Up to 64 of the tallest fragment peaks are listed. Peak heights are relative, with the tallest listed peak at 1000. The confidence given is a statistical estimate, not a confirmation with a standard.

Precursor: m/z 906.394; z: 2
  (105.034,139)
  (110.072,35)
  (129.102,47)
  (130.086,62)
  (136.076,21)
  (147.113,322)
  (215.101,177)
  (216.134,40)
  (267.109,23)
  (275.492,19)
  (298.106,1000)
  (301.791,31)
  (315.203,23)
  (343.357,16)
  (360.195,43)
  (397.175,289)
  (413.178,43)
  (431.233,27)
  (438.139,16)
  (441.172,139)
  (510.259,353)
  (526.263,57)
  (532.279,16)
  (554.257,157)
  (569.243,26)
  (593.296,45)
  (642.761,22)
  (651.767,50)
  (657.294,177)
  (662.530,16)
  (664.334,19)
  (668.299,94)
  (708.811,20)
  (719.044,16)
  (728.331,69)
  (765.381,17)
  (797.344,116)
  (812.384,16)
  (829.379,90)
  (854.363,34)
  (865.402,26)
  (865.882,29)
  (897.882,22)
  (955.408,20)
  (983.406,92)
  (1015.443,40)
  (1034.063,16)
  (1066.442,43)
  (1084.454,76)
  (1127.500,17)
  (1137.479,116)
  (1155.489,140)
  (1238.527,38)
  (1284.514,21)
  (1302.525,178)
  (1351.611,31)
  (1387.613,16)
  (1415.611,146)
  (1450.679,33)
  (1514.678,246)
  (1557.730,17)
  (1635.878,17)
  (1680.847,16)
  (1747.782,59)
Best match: SSEHINEGETAM(ox)LVC(triox)K
Confidence: highly likely
Elemental formula: C71H118N20O31S2
Source protein: Basigin (BSG, P35613)
Position in protein: 228-243
Species: Homo sapiens
Precursor neutral mass: 1810.773 Da
Stretches of unproven order: S1-H4
Peak identities: 110.072 = immonium H, 129.102 = y1-H2O, 130.086 = y1-NH3, 147.113 = y1, 267.109 = int EH, 298.106 = y2, 360.195 = int M(ox)LV, 397.175 = y3, 413.178 = a4, 431.233 = int AM(ox)LV, 441.172 = b4, 510.259 = y4, 526.263 = a5, 554.257 = b5, 569.243 = b11-H2O^2, 593.296 = y5-CH4SO, 642.761 = b12-H2O^2, 651.767 = b12^2, 657.294 = y5, 664.334 = y6-CH4SO, 668.299 = b6, 728.331 = y6, 765.381 = y7-CH4SO, 797.344 = b7, 829.379 = y7, 854.363 = b8, 897.882 = p-NH3^2, 955.408 = a9, 983.406 = b9, 1015.443 = y9, 1066.442 = b10-H2O, 1084.454 = b10, 1127.500 = a11, 1137.479 = b11-H2O, 1155.489 = b11, 1238.527 = b12-CH4SO, 1284.514 = b12-H2O, 1302.525 = b12, 1351.611 = b13-CH4SO, 1387.613 = a13, 1415.611 = b13, 1450.679 = b14-CH4SO, 1514.678 = b14

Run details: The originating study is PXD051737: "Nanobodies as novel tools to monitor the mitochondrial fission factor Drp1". The sample comes from Homo sapiens. Proteins were cut into peptides with trypsin. Instrument used: Q Exactive HF. Fragments with a clear isotope pattern were recalculated as singly charged ions.